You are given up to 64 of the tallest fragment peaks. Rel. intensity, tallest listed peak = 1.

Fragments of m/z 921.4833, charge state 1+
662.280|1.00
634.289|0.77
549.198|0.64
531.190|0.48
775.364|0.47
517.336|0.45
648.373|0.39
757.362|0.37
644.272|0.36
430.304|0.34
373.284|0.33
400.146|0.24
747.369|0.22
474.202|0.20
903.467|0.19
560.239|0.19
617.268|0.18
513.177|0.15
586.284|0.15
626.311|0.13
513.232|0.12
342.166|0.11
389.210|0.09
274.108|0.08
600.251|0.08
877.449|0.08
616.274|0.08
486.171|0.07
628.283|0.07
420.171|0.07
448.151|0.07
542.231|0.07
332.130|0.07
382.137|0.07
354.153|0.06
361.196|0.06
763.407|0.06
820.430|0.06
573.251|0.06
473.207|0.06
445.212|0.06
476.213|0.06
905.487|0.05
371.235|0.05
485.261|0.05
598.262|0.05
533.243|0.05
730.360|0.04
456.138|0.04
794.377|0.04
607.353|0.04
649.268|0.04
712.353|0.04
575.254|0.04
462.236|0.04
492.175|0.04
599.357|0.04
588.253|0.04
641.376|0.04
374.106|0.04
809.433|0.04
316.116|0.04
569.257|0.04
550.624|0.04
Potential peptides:
1. TGDMSGLLK (99%)
Mods: none; Chemical formula: C38H68N10O14S; Precursor mass error: +13.4 ppm; Explained intensity: 65%; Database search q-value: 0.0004; Source protein: Angio-associated migratory cell protein (AAMP, Q13685); Protein positions: 151-159; Species: Homo sapiens; Observed mass: 920.476 Da; Residues the ladder does not order: none
Peak identities:
662.280|1.00 b(7)
634.289|0.77 a(7)
549.198|0.64 b(6)
531.190|0.48 b(6)-H2O
775.364|0.47 b(8)
517.336|0.45 y(5)
648.373|0.39 y(6)
757.362|0.37 b(8)-H2O
644.272|0.36 b(7)-H2O
430.304|0.34 y(4)
373.284|0.33 y(3)
400.146|0.24 n/a
747.369|0.22 a(8)
474.202|0.20 n/a
903.467|0.19 p-H2O
560.239|0.19 n/a
617.268|0.18 n/a
513.177|0.15 n/a
586.284|0.15 n/a
626.311|0.13 n/a
513.232|0.12 n/a
342.166|0.11 n/a
389.210|0.09 n/a
274.108|0.08 b(3)
600.251|0.08 n/a
877.449|0.08 n/a
616.274|0.08 n/a
486.171|0.07 n/a
628.283|0.07 n/a
420.171|0.07 n/a
448.151|0.07 n/a
542.231|0.07 n/a
332.130|0.07 n/a
382.137|0.07 n/a
354.153|0.06 n/a
361.196|0.06 n/a
763.407|0.06 y(7)
820.430|0.06 y(8)
573.251|0.06 n/a
473.207|0.06 n/a
445.212|0.06 n/a
476.213|0.06 n/a
905.487|0.05 n/a
371.235|0.05 internal-SGLL
485.261|0.05 n/a
598.262|0.05 n/a
533.243|0.05 n/a
730.360|0.04 n/a
456.138|0.04 n/a
794.377|0.04 n/a
607.353|0.04 n/a
649.268|0.04 n/a
712.353|0.04 n/a
575.254|0.04 n/a
462.236|0.04 n/a
492.175|0.04 b(5)
599.357|0.04 n/a
588.253|0.04 n/a
641.376|0.04 n/a
374.106|0.04 n/a
809.433|0.04 n/a
316.116|0.04 n/a
569.257|0.04 n/a
550.624|0.04 n/a

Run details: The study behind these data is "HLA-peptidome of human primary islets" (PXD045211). Sample origin: Homo sapiens. Recorded for this sample: material: pancreatic islets; clinical group: non-diabetic donor; treatment: none (untreated); extract: HLA class I-bound peptides (W6/32 immunoprecipitation). The analysis was done without digesting the sample with a protease. Data acquired on timsTOF SCP.